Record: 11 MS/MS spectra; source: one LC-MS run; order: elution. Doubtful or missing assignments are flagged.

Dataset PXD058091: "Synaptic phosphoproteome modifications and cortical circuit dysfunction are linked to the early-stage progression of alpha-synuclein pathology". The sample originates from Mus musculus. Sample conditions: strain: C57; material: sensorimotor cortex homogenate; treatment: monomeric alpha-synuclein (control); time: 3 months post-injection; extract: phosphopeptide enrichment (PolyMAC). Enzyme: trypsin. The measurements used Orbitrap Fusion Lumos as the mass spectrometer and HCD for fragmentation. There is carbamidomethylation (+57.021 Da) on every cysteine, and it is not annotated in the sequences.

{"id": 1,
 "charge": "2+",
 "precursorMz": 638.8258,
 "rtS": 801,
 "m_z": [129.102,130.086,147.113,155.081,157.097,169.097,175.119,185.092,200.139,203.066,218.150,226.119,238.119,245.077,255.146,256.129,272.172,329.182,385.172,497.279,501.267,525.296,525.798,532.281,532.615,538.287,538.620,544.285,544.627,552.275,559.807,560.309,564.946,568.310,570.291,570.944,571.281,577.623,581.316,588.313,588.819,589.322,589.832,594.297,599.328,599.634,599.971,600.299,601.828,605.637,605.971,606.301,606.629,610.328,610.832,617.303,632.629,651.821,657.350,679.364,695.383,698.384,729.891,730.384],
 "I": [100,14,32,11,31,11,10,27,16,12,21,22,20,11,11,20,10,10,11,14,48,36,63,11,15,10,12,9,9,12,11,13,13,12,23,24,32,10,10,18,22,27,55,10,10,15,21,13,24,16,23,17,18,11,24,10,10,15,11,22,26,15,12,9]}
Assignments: no assignments
Top candidate: unidentified

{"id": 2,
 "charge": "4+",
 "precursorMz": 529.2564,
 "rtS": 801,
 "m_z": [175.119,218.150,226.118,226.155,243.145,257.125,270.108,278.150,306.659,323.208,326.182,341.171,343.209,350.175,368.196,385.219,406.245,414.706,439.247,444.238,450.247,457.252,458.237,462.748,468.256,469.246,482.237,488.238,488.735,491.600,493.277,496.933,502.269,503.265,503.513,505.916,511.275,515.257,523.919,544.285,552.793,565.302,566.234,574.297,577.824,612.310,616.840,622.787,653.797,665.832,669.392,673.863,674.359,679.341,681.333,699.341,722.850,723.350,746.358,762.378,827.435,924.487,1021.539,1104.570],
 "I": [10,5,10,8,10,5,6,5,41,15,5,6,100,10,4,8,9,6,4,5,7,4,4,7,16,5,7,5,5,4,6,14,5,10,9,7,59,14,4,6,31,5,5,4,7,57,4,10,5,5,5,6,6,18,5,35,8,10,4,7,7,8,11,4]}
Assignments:
- 226.118: b3
- 243.145: y3-18
- 462.748: y10(2+)
- 511.275: y11(2+)
- 827.435: y9
- 924.487: y10
- 1021.539: y11
Top candidate: GAPGPDGNNGAQGPPGPQGVQGGK
ID confidence: uncertain, 60%

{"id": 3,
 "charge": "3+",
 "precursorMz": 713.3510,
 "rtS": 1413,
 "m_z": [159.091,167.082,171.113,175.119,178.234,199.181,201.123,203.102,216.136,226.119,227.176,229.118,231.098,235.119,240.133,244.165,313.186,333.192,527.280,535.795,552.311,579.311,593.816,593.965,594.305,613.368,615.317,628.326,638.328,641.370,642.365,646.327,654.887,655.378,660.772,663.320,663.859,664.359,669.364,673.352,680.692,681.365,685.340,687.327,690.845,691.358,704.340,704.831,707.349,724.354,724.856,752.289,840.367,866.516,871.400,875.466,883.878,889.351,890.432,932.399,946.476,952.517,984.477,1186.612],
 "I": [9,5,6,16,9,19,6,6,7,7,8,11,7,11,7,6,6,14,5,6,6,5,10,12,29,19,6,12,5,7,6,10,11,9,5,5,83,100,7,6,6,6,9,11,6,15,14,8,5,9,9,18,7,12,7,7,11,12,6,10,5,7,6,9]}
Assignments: no assignments
Top candidate: unknown

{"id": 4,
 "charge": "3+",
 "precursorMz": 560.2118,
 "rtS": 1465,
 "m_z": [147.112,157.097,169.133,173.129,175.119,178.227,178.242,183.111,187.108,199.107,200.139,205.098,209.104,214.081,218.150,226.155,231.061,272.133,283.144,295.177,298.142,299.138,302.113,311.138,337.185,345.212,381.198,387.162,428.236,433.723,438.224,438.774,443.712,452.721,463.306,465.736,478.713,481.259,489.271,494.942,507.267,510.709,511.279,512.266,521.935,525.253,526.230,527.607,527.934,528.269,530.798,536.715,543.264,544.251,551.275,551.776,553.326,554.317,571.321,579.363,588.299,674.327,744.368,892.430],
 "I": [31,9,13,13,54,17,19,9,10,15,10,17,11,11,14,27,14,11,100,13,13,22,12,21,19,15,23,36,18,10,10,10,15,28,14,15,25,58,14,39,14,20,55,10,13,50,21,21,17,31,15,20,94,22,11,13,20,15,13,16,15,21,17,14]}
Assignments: no assignments
Top candidate: not identified

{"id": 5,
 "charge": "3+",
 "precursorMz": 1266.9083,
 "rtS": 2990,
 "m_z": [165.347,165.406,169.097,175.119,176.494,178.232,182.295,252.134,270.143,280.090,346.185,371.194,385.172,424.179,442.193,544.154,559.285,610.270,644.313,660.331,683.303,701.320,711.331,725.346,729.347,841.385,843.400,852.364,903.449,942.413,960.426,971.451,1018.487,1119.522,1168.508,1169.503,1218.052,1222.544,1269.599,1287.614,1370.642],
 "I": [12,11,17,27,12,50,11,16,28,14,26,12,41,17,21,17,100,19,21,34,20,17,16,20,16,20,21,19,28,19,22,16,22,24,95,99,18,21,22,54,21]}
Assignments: no assignments
Top candidate: unassigned

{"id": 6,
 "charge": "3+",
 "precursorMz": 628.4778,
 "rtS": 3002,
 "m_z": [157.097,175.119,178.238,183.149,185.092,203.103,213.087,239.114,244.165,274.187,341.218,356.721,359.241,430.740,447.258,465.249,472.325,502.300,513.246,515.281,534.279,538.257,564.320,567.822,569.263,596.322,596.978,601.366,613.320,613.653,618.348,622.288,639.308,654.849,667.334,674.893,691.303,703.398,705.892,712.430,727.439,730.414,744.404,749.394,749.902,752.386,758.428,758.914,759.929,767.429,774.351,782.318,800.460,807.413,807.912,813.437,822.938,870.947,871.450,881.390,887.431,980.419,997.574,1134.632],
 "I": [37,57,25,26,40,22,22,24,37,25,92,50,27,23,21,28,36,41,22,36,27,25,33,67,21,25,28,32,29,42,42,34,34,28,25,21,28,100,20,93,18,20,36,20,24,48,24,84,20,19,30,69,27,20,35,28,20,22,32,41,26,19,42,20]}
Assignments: no assignments
Top candidate: none found

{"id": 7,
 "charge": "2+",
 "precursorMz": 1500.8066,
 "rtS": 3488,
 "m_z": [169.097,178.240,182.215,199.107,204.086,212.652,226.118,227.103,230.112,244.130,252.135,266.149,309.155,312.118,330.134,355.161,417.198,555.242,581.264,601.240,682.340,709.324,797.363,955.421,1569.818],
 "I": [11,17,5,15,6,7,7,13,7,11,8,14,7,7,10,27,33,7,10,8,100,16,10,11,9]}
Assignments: no assignments
Top candidate: no reliable match

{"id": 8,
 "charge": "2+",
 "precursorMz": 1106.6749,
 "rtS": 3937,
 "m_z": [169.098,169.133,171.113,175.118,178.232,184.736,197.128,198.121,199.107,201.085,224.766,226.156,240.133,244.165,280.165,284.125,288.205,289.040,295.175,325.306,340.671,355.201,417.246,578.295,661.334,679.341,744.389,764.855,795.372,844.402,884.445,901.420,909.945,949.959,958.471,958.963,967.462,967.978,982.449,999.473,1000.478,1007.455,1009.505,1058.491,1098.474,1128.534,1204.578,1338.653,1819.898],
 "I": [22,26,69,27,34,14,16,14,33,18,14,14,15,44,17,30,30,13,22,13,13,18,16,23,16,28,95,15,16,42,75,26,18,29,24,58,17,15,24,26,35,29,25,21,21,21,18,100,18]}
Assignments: no assignments
Top candidate: no reliable match

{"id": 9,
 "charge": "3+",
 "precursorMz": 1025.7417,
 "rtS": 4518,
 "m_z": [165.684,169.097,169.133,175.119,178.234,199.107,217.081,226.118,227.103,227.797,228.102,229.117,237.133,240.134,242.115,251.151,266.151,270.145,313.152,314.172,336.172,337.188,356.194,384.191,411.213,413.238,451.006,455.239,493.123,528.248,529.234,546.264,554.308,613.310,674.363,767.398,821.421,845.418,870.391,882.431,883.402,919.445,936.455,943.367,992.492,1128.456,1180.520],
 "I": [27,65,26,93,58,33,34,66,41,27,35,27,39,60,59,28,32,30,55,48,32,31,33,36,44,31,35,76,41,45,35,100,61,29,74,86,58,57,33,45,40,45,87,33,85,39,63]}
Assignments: no assignments
Top candidate: no confident match

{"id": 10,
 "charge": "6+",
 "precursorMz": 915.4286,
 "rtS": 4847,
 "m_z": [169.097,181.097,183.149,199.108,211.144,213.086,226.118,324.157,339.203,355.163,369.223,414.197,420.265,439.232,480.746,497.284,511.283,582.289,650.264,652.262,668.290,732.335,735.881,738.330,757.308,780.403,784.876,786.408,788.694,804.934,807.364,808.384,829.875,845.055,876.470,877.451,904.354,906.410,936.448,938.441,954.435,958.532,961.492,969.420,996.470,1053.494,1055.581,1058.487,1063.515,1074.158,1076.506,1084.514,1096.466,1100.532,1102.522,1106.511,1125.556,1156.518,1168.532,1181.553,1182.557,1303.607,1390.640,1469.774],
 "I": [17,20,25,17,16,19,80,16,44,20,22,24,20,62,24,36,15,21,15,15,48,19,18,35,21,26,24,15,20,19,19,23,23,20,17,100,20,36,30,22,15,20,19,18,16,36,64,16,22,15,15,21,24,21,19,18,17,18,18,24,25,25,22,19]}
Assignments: no assignments
Top candidate: no confident match

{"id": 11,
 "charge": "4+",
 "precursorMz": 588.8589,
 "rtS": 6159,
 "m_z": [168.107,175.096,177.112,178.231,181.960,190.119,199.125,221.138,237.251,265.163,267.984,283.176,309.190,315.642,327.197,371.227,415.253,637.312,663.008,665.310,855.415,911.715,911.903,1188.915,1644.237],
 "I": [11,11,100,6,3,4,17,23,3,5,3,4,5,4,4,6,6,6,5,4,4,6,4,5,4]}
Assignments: no assignments
Top candidate: not identified